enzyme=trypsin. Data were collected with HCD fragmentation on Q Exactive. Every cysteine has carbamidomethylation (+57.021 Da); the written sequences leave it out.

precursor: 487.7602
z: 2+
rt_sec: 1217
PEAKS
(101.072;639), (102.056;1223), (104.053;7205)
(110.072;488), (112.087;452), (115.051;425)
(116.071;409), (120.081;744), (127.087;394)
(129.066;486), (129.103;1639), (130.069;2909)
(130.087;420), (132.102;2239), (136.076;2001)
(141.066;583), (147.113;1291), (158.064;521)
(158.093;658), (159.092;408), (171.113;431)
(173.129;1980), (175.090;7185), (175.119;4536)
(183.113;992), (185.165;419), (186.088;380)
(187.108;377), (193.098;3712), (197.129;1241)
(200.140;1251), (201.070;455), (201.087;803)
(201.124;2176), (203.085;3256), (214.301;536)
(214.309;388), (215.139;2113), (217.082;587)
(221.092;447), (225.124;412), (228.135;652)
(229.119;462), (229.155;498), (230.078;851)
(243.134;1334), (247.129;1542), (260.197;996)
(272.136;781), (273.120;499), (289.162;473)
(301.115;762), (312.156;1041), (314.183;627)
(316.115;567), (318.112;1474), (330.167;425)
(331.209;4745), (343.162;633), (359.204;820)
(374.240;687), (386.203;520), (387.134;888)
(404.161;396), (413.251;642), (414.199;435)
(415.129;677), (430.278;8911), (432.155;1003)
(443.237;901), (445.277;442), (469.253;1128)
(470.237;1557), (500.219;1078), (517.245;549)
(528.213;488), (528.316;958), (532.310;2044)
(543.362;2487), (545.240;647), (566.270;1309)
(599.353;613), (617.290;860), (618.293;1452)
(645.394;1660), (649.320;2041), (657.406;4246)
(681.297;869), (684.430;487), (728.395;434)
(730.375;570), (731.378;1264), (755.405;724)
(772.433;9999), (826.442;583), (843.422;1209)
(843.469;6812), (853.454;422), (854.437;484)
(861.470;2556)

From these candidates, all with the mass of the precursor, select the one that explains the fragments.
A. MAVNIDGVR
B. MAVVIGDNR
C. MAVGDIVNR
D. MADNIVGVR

D
A count of matched b and y ions gives 5 for A, 5 for B, 5 for C and 11 for D.

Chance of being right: 0.99
Assignments: 104.053 imm. M, 112.087 imm. R-NH3, 158.093 y1-NH3+, 175.090 a2+, 175.119 y1+, 200.140 internal-NI-CO, 203.085 b2+, 228.135 internal-NI, 230.078 internal-DN, 301.115 internal-ADN, 314.183 y3-NH3+, 318.112 b3+, 331.209 y3+, 343.162 internal-DNI, 404.161 a4+, 413.251 y4-NH3+, 414.199 internal-ADNI, 415.129 b4-NH3+, 430.278 y4+, 432.155 b4+, 517.245 a5+, 528.213 b5-NH3+, 543.362 y5+, 545.240 b5+, 657.406 y6+, 755.405 y7-NH3+, 772.433 y7+, 826.442 y8-NH3+, 843.469 y8+